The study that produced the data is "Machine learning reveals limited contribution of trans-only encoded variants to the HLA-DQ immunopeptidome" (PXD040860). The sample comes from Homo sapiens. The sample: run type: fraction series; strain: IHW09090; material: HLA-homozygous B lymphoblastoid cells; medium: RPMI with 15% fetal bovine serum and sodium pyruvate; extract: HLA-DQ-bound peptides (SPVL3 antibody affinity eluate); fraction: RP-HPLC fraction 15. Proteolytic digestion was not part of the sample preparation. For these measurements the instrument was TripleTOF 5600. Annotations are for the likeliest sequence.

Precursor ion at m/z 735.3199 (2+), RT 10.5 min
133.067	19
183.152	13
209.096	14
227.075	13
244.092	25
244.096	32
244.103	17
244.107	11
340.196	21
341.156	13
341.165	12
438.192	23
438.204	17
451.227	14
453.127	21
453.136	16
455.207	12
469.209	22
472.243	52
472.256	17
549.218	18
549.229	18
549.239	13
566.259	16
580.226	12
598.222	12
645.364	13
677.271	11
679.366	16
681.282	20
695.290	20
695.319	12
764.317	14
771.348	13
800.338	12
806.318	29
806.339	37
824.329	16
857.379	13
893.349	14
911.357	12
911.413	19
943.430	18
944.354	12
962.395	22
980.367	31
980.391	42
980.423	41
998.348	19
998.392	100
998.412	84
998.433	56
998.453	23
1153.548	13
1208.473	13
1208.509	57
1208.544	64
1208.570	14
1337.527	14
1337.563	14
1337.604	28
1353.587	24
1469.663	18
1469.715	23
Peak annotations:
m/z 209.096: b2-H2O
m/z 244.092: y2-H2O
m/z 438.204: internal PPQD
m/z 455.207: y4-NH3
m/z 469.209: internal PQDQ
m/z 472.243: y4
m/z 549.229: b5-H2O
m/z 566.259: internal PPQDQ
m/z 677.271: b6-H2O
m/z 695.290: b6
m/z 806.339: b7-H2O
m/z 824.329: b7
m/z 893.349: b8-H2O
m/z 911.357: b8
m/z 980.391: b9-H2O
m/z 998.412: b9
m/z 1208.544: b11
m/z 1337.604: b12
Putative peptide: EPPQDQESSPIEN (firm, 99%)
PTMs: none
Formula: C60H92N16O27
Calculated monoisotopic mass: 1468.6318 Da
Mass error: -4.4 ppm
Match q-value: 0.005
From protein: B-lymphocyte antigen CD20 (MS4A1, P11836)
Residues: 281-293
Residues the ladder does not order: E1-Q6, P10-I11